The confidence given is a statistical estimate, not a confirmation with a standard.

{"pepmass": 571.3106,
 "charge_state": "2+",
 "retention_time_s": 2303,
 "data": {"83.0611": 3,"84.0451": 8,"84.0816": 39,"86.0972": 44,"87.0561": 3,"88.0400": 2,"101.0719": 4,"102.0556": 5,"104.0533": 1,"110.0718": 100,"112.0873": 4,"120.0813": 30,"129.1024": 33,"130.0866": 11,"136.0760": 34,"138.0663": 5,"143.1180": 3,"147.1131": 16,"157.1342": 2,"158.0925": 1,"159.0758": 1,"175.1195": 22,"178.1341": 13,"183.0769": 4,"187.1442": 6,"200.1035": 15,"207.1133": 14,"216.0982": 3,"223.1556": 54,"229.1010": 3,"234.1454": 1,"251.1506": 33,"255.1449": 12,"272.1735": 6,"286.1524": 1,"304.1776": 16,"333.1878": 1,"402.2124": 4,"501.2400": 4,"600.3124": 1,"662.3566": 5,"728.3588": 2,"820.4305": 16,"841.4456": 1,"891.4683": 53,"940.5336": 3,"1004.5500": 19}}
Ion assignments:
175.1195,y1+ +R
272.1735,y2+ +P
662.3566,y6+
820.4305,y8+ +SA
891.4683,y9+ +A
1004.5500,y10+ +L
251.1506,b2+ +HL
158.0925,y1-NH3+
255.1449,y2-NH3+
402.2124,y3-NH3+
304.1776,b3-H2O+
223.1556,a2+
159.0758,internal AS
216.0982,internal SAG
86.0972,immonium L/I
110.0718,immonium H
112.0873,immonium R-NH3
120.0813,immonium F
ID: HLASAGSVFPR
ID confidence: 99%
Calculated mass: 1140.6040 Da | Explained intensity: 64% | Bond coverage: 6 of 10 | Measured neutral mass: 1140.607 Da

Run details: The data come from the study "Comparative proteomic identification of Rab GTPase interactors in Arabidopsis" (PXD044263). organism=Arabidopsis thaliana. Sample details: strain: Col-0; material: roots; treatment: naphthyl acetic acid; dose: 5 µM; time: 3 days after treatment (17 days growth); medium: 0.3x Murashige and Skoog, 1% sucrose, liquid; extract: anti-GFP co-immunoprecipitation of crosslinked microsomes. The enzyme used for digestion was trypsin. The peptides were measured on Q Exactive.